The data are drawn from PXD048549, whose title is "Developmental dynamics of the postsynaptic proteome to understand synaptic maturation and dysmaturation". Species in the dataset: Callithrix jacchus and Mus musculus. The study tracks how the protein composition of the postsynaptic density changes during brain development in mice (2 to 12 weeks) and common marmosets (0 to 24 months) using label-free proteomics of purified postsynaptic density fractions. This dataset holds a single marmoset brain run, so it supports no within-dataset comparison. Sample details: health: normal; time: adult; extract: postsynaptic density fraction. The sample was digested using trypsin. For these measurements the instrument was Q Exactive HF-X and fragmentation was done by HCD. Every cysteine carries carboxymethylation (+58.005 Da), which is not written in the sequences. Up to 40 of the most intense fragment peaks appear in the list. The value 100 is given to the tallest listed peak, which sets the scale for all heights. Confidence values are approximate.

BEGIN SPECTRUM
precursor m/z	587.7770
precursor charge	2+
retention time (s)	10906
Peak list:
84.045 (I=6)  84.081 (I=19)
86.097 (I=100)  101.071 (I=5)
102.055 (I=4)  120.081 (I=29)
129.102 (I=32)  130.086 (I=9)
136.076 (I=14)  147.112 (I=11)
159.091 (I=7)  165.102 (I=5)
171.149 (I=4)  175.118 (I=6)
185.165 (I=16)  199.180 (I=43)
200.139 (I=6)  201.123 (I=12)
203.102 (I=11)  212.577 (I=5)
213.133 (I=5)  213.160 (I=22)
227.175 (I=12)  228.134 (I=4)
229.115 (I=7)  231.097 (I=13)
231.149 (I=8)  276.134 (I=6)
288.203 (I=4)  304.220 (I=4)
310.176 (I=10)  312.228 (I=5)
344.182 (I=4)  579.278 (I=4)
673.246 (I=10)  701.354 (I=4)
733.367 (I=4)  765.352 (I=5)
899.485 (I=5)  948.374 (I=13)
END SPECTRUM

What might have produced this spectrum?
LIFQSCDYK, 0.99

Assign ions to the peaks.
84.045 -> immonium Q-NH3, 84.081 -> immonium K-NH3, 86.097 -> immonium L/I, 101.071 -> immonium Q, 120.081 -> immonium F, 129.102 -> y1-H2O, 130.086 -> y1-NH3, 136.076 -> immonium Y, 147.112 -> y1, 199.180 -> a2, 227.175 -> b2, 276.134 -> internal FQ, 310.176 -> y2, 673.246 -> y5, 948.374 -> y7

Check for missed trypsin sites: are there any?
Missed cleavages: none.

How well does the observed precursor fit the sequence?
The m/z calculates to 587.7761, so the error is +1.6 ppm.